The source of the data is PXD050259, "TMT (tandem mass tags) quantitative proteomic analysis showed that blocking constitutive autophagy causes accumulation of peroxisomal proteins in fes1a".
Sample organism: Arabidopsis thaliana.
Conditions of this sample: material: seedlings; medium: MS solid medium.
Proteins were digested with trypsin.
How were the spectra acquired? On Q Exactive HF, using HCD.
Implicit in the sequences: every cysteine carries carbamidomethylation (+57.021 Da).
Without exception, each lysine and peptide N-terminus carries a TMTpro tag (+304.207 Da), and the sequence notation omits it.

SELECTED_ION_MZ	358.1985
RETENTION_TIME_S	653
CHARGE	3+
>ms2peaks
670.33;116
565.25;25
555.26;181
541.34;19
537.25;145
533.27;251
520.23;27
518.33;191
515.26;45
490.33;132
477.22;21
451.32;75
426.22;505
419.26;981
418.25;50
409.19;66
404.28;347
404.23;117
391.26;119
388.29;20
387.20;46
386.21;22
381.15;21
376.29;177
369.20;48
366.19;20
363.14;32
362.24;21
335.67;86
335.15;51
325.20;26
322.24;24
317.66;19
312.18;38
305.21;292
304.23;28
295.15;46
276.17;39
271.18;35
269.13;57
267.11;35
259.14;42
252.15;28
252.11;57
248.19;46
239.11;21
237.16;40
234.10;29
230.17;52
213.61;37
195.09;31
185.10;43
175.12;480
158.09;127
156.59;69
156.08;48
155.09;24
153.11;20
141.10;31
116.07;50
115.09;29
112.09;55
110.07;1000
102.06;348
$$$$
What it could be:
* NVEGGHR, probability 0.99
Modifications: only the fixed ones | Molecular formula: C38[13C]7H74N14[15N]2O14 | Theoretical neutral mass: 1071.5746 Da | Bond coverage: 6 of 6 | Neutral mass: 1071.574 Da | Peptide ends: one end was not made by the enzyme
Assigned peaks: 175.12 -> y1 | 312.18 -> y2 | 156.59 -> y2^2 | 369.20 -> y3 | 185.10 -> y3^2 | 426.22 -> y4 | 213.61 -> y4^2 | 555.26 -> y5 | 419.26 -> b1 | 518.33 -> b2 | 158.09 -> y1-17 | 295.15 -> y2-17 | 409.19 -> y4-17 | 537.25 -> y5-18 | 269.13 -> y5-18^2 | 391.26 -> a1 | 490.33 -> a2 | 195.09 -> int. GH | 252.11 -> int. GGH | 381.15 -> int. EGGH | 102.06 -> Imm-E | 110.07 -> Imm-H | 112.09 -> Imm-R-17 | 305.21 -> whole tag